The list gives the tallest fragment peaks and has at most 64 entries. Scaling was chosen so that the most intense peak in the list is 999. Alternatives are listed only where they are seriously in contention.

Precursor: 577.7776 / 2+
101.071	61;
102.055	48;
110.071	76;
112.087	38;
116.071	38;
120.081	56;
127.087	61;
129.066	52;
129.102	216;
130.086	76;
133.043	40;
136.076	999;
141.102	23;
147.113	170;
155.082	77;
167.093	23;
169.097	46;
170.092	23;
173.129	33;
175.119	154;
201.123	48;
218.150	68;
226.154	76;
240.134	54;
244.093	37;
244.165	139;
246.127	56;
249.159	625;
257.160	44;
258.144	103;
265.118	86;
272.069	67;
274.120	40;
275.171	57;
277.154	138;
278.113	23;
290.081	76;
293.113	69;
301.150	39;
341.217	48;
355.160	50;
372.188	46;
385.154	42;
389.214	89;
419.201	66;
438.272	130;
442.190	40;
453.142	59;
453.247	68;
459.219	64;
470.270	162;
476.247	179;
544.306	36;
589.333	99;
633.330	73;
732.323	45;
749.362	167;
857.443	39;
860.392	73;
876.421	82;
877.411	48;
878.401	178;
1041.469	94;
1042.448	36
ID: IYEC[Carbamidomethyl]LSNQK
Assignment confidence: 99%
Modified residues: carbamidomethylation on C4 | Molecular formula: C49H79N13O17S | Mass error: -2.7 ppm | Cleavages seen: 8 of 8 | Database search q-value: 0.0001 | Source protein: 26S proteasome regulatory subunit rpn-1 (rpn-1, Q7S8R8) | Residues the ladder does not order: none
Labelled peaks: 136.076 = Imm-Y, 249.159 = a2+, 129.102 = y1-H2O+, 476.247 = y4+, 878.401 = y7+, 147.113 = y1+, 749.362 = y6+, 277.154 = b2+, 258.144 = y2-NH3+, 589.333 = y5+, 1041.469 = y8+, 389.214 = y3+, 265.118 = int YE-CO, 130.086 = y1-NH3+, 290.081 = int EC[Carbamidomethyl], 860.392 = y7-H2O+, 293.113 = int YE, 272.069 = int EC[Carbamidomethyl]-H2O, 459.219 = y4-NH3+, 101.071 = Imm-Q, 453.142 = int YEC[Carbamidomethyl], 275.171 = y2+, 246.127 = int C[Carbamidomethyl]L-CO, 102.055 = Imm-E, 201.123 = int LS, 372.188 = y3-NH3+, 257.160 = y2-H2O+, 274.120 = int C[Carbamidomethyl]L, 133.043 = Imm-C(cam), 173.129 = int LS-CO

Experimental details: Species: Neurospora crassa. The sample: strain: FGSC 2489; genotype: wild type; medium: Vogel's salts, pre-grown on 2% sucrose; treatment: glucomannodextrins; dose: 2 mM; time: 2 minute. Digestion was done with trypsin. Measurements were performed with Q Exactive as the instrument.